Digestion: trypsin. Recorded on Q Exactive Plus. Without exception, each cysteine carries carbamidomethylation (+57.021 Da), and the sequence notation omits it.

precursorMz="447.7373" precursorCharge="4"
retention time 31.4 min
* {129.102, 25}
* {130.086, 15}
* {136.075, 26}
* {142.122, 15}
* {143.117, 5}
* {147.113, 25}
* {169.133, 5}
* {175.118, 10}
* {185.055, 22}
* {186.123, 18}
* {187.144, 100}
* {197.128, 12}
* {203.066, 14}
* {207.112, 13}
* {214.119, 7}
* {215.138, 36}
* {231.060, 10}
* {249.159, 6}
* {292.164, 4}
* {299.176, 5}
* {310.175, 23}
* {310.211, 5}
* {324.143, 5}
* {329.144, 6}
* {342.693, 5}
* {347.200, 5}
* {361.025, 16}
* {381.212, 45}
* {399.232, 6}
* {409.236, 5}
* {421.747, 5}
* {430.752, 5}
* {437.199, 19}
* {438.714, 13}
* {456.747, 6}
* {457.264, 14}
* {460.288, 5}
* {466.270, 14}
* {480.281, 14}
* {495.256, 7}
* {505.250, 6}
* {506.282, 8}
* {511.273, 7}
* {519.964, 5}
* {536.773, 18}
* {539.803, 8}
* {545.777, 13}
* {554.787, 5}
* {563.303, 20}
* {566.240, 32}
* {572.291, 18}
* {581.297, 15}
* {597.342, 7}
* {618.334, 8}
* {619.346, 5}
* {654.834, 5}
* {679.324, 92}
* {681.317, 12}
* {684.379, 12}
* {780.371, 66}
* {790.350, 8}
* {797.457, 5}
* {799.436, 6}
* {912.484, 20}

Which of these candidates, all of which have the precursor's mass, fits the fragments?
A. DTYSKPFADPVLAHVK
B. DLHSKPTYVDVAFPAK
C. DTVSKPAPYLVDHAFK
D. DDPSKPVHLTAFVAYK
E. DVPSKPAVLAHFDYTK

Which one? D, DDPSKPVHLTAFVAYK. Compare the matched b and y ions: 2 for A, 2 for B, 1 for C, 12 for D and 1 for E.

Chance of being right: 99%
Fragment matches: 381.212 = y3 | 136.075 = imm Y | 147.113 = y1 | 129.102 = y1-H2O | 310.175 = y2 | 536.773 = b10-H2O++ | 572.291 = b11-H2O++ | 130.086 = y1-NH3 | 581.297 = b11++ | 480.281 = y4 | 203.066 = a2 | 438.714 = b8++ | 545.777 = b10++ | 231.060 = b2 | 495.256 = b9++ | 799.436 = y7 | 519.964 = y14+++ | 654.834 = b12++ | 292.164 = y2-H2O